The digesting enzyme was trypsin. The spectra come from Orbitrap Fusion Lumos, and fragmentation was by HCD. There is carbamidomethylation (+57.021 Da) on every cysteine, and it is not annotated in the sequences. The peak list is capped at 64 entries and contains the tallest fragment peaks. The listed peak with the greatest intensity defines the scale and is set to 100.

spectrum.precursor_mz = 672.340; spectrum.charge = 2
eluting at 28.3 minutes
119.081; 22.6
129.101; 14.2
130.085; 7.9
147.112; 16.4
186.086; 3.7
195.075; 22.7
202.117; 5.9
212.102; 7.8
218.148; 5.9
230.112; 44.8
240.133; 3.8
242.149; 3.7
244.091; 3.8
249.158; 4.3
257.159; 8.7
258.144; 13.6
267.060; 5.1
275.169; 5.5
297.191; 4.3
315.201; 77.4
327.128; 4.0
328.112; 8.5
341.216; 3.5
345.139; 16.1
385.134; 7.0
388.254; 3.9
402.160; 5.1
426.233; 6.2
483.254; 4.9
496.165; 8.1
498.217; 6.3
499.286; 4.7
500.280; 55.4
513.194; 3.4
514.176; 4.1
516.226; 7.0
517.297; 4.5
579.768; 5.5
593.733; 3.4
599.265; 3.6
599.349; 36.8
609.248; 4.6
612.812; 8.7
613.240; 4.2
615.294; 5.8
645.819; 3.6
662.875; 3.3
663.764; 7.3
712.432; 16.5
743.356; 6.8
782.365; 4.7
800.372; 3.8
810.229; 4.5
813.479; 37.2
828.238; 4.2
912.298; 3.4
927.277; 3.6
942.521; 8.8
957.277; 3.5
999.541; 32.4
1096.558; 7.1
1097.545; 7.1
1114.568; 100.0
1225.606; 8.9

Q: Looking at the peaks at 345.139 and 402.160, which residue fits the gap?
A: It works out to 57.021, which fits glycine (G) (residue mass 57.021).

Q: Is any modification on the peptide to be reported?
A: Nope.

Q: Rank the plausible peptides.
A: TQDGETLVGQPAK (0.99)

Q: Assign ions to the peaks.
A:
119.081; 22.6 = ?
129.101; 14.2 = y1-H2O
130.085; 7.9 = y1-NH3
147.112; 16.4 = y1
186.086; 3.7 = int(GQ)
195.075; 22.7 = ?
202.117; 5.9 = a2
212.102; 7.8 = b2-H2O
218.148; 5.9 = y2
230.112; 44.8 = b2
240.133; 3.8 = ?
242.149; 3.7 = ?
244.091; 3.8 = int(QD)
249.158; 4.3 = ?
257.159; 8.7 = ?
258.144; 13.6 = ?
267.060; 5.1 = ?
275.169; 5.5 = ?
297.191; 4.3 = y3-H2O
315.201; 77.4 = y3
327.128; 4.0 = b3-H2O
328.112; 8.5 = b3-NH3
341.216; 3.5 = ?
345.139; 16.1 = b3
385.134; 7.0 = b4-NH3
388.254; 3.9 = ?
402.160; 5.1 = b4
426.233; 6.2 = y4-NH3
483.254; 4.9 = y5-NH3
496.165; 8.1 = ?
498.217; 6.3 = ?
499.286; 4.7 = ?
500.280; 55.4 = y5
513.194; 3.4 = b5-H2O
514.176; 4.1 = b5-NH3
516.226; 7.0 = ?
517.297; 4.5 = ?
579.768; 5.5 = ?
593.733; 3.4 = ?
599.265; 3.6 = ?
599.349; 36.8 = y6
609.248; 4.6 = ?
612.812; 8.7 = y12-H2O++
613.240; 4.2 = ?
615.294; 5.8 = ?
645.819; 3.6 = ?
662.875; 3.3 = ?
663.764; 7.3 = ?
712.432; 16.5 = y7
743.356; 6.8 = ?
782.365; 4.7 = ?
800.372; 3.8 = ?
810.229; 4.5 = ?
813.479; 37.2 = y8
828.238; 4.2 = ?
912.298; 3.4 = ?
927.277; 3.6 = ?
942.521; 8.8 = y9
957.277; 3.5 = ?
999.541; 32.4 = y10
1096.558; 7.1 = y11-H2O
1097.545; 7.1 = y11-NH3
1114.568; 100.0 = y11
1225.606; 8.9 = y12-NH3

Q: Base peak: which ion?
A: That peak, m/z 1114.568, is y11: the last 11 residues (DGETLVGQPAK), charge 1+.

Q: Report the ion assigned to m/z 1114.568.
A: The ion y11 accounts for m/z 1114.568: the last 11 residues (DGETLVGQPAK), charge 1+.

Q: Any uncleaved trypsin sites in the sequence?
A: It has none.

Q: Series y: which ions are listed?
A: y1, y2, y3, y5, y6, y7, y8, y9, y10 and y11.